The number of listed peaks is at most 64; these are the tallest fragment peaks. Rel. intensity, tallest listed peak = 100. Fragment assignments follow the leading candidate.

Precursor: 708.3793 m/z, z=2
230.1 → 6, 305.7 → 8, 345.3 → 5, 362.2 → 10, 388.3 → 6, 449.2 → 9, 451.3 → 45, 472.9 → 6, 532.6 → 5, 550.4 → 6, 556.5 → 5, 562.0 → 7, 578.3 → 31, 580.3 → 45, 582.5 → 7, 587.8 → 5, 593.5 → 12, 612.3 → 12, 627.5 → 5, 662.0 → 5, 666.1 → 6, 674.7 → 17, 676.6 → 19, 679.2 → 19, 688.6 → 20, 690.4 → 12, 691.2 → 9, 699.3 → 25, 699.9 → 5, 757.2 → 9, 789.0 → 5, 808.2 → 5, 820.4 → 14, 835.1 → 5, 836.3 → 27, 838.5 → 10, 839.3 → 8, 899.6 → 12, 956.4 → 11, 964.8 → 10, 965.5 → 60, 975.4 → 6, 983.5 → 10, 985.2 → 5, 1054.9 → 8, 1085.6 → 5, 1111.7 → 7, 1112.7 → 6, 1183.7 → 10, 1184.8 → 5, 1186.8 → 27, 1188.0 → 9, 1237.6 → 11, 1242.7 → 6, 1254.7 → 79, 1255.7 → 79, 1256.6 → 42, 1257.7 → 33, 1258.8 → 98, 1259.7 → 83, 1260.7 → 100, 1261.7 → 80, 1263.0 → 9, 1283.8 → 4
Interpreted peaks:
y1 +K[+304.2071]	451.3
y2 +E	580.3
y4 +EE	838.5
b1 +[+304.2071]-G	362.2
b2 +S	449.2
b3 +E	578.3
b5 +EE	836.3
b6 +E	965.5
y4-H2O	820.4
a3	550.4
precursor-H2O(2+)	699.3
Best candidate: [+304.2071]-GSEEEEK[+304.2071] (confidence 90%)
PTMs: a TMTpro tag on the N-terminus and a TMTpro tag on K7
Molecular formula: C47[13C]14H100N10[15N]4O23
Calculated monoisotopic mass: 1414.7437 Da
Matched intensity: 22%
Source protein: Protein Noxp20 (Fam114a1, Q9D281)
Organism: Mus musculus

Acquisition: Sample origin: Mus musculus. Conditions of this sample: material: liver; mixed channels: liver from 8 mouse strains (129S1/SvImJ, A/J, C57BL/6J, CAST/EiJ, NOD/ShiLtJ, NZO/HlLtJ, PWK/PhJ, WSB/EiJ). Proteolytic enzyme: trypsin. For these measurements the instrument was Orbitrap Eclipse and fragmentation was done by CID. Low-resolution MS/MS; allow 0.5 m/z on fragment masses.